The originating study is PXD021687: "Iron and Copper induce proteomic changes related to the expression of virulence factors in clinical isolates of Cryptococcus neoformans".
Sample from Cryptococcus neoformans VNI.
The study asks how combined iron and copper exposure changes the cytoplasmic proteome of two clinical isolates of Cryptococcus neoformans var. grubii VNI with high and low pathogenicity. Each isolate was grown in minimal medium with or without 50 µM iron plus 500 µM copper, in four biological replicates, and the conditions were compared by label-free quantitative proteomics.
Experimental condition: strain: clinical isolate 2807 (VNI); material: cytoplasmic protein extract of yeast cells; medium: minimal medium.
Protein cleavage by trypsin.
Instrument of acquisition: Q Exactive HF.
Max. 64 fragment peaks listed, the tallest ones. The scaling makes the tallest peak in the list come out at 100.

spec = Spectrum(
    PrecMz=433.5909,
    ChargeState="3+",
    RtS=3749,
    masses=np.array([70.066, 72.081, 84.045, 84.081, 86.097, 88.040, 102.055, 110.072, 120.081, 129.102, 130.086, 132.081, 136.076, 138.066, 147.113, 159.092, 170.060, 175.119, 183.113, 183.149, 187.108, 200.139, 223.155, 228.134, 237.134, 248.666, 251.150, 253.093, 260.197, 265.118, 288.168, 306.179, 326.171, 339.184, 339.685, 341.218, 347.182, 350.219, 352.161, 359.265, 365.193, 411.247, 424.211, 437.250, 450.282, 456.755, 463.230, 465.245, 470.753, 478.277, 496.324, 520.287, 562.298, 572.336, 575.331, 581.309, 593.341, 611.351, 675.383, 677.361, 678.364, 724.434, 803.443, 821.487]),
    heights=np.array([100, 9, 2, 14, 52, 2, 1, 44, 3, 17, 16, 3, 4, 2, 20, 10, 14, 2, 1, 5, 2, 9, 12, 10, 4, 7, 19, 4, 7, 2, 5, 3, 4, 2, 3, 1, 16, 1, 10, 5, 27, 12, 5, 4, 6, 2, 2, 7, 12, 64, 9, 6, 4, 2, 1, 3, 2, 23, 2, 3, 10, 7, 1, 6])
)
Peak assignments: {"147.113": "y1", "260.197": "y2", "359.265": "y3", "496.324": "y4", "248.666": "y4^2", "611.351": "y5", "306.179": "y5^2", "724.434": "y6", "821.487": "y7", "411.247": "y7^2", "251.150": "b2", "365.193": "b3", "478.277": "b4", "575.331": "b5", "288.168": "b5^2", "803.443": "b7", "470.753": "b8^2", "520.287": "b9^2", "129.102": "y1-18", "130.086": "y1-17", "593.341": "y5-18", "347.182": "b3-18", "223.155": "a2", "450.282": "a4", "200.139": "int LN-28", "228.134": "int LN", "237.134": "int HV", "253.093": "int DH", "326.171": "int PID", "341.218": "int LNL", "350.219": "int HVI", "352.161": "int DHV", "463.230": "int PIDH", "465.245": "int IDHV", "562.298": "int PIDHV", "675.383": "int PIDHVI", "70.066": "imm. P", "72.081": "imm. V", "84.081": "imm. K-17", "86.097": "imm. L/I", "88.040": "imm. D", "110.072": "imm. H"}
Proposed peptide: HLNLPIDHVIK
Reliability: 99%
Modified residues: none
Molecular formula: C60H99N17O15
Theoretical neutral mass: 1297.7507 Da
Bonds covered: 9 of 10
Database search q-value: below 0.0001
Protein: dTDP-4-dehydrorhamnose reductase (CNAG_03725, J9VII7)
Location: 247-257
Organism: Cryptococcus neoformans
Observed mass: 1297.751 Da
Residues the ladder does not order: H1-L2